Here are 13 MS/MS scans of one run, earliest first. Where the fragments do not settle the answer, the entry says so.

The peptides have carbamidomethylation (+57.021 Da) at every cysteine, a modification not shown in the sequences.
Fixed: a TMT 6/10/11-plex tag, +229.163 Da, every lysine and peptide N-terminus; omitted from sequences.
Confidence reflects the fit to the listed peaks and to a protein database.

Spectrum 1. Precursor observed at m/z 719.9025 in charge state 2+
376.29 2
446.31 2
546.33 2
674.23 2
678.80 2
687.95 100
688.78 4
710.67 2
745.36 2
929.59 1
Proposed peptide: SETM(ox)AGAAVK (fairly high, 90%)
Share of listed intensity explained: 7%
Backbone bonds with an ion: 3 of 9
Protein: NAD(P)H-hydrate epimerase (Naxe, Q8K4Z3)
Order taken from the database: S1-A5, G6-A7, A8-V9
What each peak is:
376.29  y1 +K
546.33  y3 +AV
674.23  y5 +GA
710.67  parent-H2O++

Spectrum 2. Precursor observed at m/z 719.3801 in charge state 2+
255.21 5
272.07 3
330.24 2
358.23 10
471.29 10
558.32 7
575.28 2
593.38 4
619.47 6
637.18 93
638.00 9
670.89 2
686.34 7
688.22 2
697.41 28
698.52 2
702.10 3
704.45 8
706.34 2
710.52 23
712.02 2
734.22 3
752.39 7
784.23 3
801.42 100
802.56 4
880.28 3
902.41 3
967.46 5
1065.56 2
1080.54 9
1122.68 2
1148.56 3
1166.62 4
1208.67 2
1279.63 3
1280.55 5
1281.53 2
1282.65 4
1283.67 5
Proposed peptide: QLSQN(deam)TYTPR (high, 99%)
Share of listed intensity explained: 78%
Backbone bonds with an ion: 8 of 9
Protein: Transferrin receptor protein 1 (Tfrc, Q62351)
Order taken from the database: P9-R10
What each peak is:
272.07  y2 +PR
637.18  y5 +TYT
752.39  y6 +N(deam)
880.28  y7 +Q
967.46  y8 +S
1080.54  y9 +L
358.23  b1 +Q
471.29  b2 +L
558.32  b3 +S
686.34  b4 +Q
801.42  b5 +N(deam)
902.41  b6 +T
1065.56  b7 +Y
1166.62  b8 +T
255.21  y2-NH3
1148.56  b8-H2O
330.24  a1
710.52  parent-H2O++
638.00  y5 isotope
802.56  b5 isotope

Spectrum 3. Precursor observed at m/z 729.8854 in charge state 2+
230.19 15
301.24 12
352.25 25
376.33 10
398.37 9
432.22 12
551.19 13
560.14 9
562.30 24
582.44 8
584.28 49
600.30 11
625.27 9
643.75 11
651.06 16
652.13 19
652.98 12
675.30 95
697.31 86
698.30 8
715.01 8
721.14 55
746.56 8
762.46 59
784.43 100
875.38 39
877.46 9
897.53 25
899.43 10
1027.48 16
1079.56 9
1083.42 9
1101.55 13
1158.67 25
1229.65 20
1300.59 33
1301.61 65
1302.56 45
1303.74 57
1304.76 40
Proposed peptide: AMQDAEVSK and a sodium ion in place of a proton (+21.982 Da), position not fixed by the fragments (fairly high, 90%)
What each peak is:
376.33  y1 +K
562.30  y3 +VS
784.43  y5 +AE(na)
899.43  y6 +D
1027.48  y7 +Q
1158.67  y8 +M
301.24  b1 +A
432.22  b2 +M
560.14  b3 +Q
675.30  b4 +D
1083.42  b8
721.14  parent-H2O++

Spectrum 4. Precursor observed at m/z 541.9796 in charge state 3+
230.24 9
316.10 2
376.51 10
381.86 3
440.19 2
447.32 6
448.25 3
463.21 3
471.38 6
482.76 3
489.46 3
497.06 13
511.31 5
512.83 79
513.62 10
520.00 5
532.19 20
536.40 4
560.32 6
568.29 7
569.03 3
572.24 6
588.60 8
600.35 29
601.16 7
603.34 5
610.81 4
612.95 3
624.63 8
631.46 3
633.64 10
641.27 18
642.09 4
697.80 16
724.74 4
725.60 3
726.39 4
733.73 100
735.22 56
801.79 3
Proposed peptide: unassigned

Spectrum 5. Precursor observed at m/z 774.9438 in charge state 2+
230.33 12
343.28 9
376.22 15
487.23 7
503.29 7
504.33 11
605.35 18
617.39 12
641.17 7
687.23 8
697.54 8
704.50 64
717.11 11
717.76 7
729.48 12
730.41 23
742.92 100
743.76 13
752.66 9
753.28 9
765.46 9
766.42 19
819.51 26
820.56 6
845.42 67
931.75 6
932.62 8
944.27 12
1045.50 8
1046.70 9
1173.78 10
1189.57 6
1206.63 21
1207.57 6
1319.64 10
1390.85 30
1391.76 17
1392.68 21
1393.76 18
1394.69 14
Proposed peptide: LCNIDVTQK (high, 99%)
Share of listed intensity explained: 47%
Backbone bonds with an ion: 8 of 8
Order taken from the database: none
What each peak is:
376.22  y1 +K
504.33  y2 +Q
605.35  y3 +T
704.50  y4 +V
819.51  y5 +D
932.62  y6 +I
1046.70  y7 +N
1206.63  y8 +C
343.28  b1 +L
503.29  b2 +C
617.39  b3 +N
730.41  b4 +I
845.42  b5 +D
1045.50  b7 +VT
487.23  y2-NH3
1189.57  y8-NH3
820.56  y5 isotope
1207.57  y8 isotope

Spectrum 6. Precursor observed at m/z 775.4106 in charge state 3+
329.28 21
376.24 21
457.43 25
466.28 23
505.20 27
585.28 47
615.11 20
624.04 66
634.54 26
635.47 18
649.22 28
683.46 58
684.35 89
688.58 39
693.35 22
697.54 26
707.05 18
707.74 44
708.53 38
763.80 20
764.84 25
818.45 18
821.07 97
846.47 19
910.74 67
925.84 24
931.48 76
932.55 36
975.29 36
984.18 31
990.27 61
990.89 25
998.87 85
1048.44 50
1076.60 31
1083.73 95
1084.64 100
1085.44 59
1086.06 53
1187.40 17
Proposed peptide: unknown

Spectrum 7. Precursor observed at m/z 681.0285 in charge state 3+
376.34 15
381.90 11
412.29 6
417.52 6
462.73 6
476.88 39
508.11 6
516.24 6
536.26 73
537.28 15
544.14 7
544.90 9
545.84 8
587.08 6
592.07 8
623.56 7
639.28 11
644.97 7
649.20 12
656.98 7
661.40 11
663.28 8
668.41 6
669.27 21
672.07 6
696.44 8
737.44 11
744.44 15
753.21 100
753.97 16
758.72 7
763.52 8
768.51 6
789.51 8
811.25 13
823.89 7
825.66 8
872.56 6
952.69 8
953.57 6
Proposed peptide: MYVNNTPDLNICK isolated at M+1 (high, 99%)
Share of listed intensity explained: 58%
Backbone bonds with an ion: 7 of 12
Protein: BMP-2-inducible protein kinase (Bmp2k, Q91Z96)
Order taken from the database: M1-V3, N5-T6, P7-L9
What each peak is:
376.34  y1 +K
536.26  y2 +C
763.52  y4 +NI
544.90  y7++ +PDL
623.56  b3 +MYV
737.44  b4 +N
952.69  b6 +NT
476.88  b6++
639.28  b9++ +PDL
696.44  b10++ +N
753.21  b11++ +I
537.28  y2 isotope
953.57  b6 isotope

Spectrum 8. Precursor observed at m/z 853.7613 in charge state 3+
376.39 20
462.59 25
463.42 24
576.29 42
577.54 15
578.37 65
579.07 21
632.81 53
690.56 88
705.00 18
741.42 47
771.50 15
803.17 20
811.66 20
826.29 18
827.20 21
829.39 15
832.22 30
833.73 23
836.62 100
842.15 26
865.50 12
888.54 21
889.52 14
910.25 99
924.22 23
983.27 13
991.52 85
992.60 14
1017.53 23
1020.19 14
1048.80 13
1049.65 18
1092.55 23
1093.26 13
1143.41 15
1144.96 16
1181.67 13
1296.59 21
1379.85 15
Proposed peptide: LTHDVELNLDYEM(ox)YN(deam)SK (high, 98%)
Share of listed intensity explained: 61%
Backbone bonds with an ion: 8 of 16
Protein: Transferrin receptor protein 1 (Tfrc, Q62351)
Order taken from the database: L1-N8, N15-S16
What each peak is:
376.39  y1 +K
578.37  y3 +N(deam)S
741.42  y4 +Y
888.54  y5 +M(ox)
1017.53  y6 +E
705.00  y9++ +LDY
576.29  b8++
632.81  b9++ +L
1379.85  b10 +D
690.56  b10++
836.62  b12++ +YE
910.25  b13++ +M(ox)
991.52  b14++ +Y
1092.55  b16++ +N(deam)S
889.52  y5 isotope

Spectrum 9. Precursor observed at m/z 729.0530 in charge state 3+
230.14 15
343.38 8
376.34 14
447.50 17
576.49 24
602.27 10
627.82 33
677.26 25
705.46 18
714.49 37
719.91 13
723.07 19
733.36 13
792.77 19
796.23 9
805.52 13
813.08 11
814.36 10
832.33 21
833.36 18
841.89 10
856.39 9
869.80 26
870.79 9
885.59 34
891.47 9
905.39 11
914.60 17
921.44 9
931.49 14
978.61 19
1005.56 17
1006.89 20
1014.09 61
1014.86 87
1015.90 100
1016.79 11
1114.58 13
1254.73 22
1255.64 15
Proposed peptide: GESVMVVPTLSEEEAK + a sodium ion in place of a proton (+21.982 Da) (site open) (fairly high, 90%)
Protein: Peroxiredoxin-6 (Prdx6, O08709)
What each peak is:
376.34  y1 +K
447.50  y2 +A
576.49  y3 +E
705.46  y4 +E
856.39  y5 +E(na)
1254.73  y9
627.82  y9++
677.26  y10++ +V
792.77  y12++ +MV
841.89  y13++ +V
885.59  y14++ +S
602.27  b4
733.36  b5 +M
832.33  b6 +V
931.49  b7 +V
805.52  b13++
869.80  b14++ +E
905.39  b15++ +A
814.36  b6-H2O
723.07  parent-H2O+++
1255.64  y9 isotope

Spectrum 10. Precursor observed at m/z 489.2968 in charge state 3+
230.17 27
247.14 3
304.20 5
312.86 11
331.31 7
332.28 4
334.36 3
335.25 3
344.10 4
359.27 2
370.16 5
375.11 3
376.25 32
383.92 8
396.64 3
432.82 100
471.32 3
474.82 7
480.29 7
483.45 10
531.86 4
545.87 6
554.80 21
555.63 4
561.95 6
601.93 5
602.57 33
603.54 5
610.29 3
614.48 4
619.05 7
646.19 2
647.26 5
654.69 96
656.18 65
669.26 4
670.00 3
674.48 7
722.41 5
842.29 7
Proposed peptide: NAAGALDLLK with a sodium ion in place of a proton (+21.982 Da) (unlocalised) (low, 40%)
What each peak is:
376.25  y1 +K
602.57  y3 +LL
561.95  y9++
344.10  b1 +N
614.48  b5
432.82  b7++ +LD(na)
545.87  b9++ +LL
359.27  y1-NH3
471.32  y2-H2O
722.41  y4-NH3
483.45  parent-H2O+++
603.54  y3 isotope

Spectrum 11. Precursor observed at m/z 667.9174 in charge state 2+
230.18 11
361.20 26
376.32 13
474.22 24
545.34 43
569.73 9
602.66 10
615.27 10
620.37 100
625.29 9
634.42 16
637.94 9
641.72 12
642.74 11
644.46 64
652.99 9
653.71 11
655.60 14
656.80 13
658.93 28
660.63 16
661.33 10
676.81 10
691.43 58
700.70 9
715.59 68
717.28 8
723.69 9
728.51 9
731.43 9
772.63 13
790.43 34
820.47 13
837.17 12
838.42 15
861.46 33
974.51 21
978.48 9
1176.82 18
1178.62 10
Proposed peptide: MIAVAPFK (high, 99%)
Share of listed intensity explained: 62%
Backbone bonds with an ion: 6 of 7
Protein: Glutathione S-transferase A4 (Gsta4, P24472)
Order taken from the database: P6-F7
What each peak is:
376.32  y1 +K
620.37  y3 +PF
691.43  y4 +A
790.43  y5 +V
861.46  y6 +A
974.51  y7 +I
361.20  b1 +M
474.22  b2 +I
545.34  b3 +A
644.46  b4 +V
715.59  b5 +A
658.93  parent-H2O++

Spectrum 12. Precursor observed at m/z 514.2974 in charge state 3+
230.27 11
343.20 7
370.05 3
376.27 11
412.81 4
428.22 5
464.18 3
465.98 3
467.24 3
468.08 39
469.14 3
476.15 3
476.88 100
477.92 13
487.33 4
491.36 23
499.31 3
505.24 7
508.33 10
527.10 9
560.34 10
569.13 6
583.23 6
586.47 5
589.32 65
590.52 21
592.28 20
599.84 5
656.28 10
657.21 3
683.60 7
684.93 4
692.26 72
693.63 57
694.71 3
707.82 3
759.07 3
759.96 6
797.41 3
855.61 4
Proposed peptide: LMDQLEALK, carrying a sodium ion in place of a proton (+21.982 Da) at an undetermined site (fairly high, 85%)
What each peak is:
376.27  y1 +K
560.34  y3 +AL
412.81  y5++ +LE(na)
476.88  y6++ +Q
599.84  y8++ +MD
343.20  b1 +L
589.32  b3 +MD
491.36  b6++ +QLE(na)
527.10  b7++ +A
508.33  parent-H2O+++

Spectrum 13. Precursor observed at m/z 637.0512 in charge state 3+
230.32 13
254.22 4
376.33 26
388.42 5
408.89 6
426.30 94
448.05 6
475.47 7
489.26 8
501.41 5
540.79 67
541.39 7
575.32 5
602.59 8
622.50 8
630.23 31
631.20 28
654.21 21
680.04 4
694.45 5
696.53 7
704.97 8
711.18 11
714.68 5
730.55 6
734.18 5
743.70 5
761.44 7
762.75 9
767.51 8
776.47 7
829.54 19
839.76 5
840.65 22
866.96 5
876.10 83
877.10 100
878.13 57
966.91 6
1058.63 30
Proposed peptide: GTIEILSDVQLIK with a sodium ion in place of a proton (+21.982 Da) (unlocalised) (fairly high, 90%)
What each peak is:
376.33  y1 +K
489.26  y2 +I
602.59  y3 +L
730.55  y4 +Q
829.54  y5 +V
704.97  y10++
761.44  y11++ +I
388.42  b2 +GT
501.41  b3 +I
630.23  b4 +E
540.79  b8++
654.21  b10++ +VQ
711.18  b11++ +L
767.51  b12++ +I

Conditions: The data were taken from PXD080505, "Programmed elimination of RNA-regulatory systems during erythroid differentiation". Species listed for the study: Homo sapiens and Mus musculus. The study asks how the CTLH (GID) ubiquitin ligase complex, directed by YPEL5, eliminates RNA-regulatory proteins during late erythropoiesis. These runs are the 12 basic reversed-phase fractions of one TMT-multiplexed proteomics experiment on sorted blood reticulocytes, apparently comparing mice deficient in UBE2H or MAEA (CTLH pathway components) with controls. Experimental condition: material: sorted blood reticulocytes; method: TMT multiplexed, SPS-MS3 with FAIMS; fraction: BPRP fraction 11. Proteins were proteolysed with trypsin. Dissociation method: CID. Expect fragment mass errors of up to 0.5 m/z.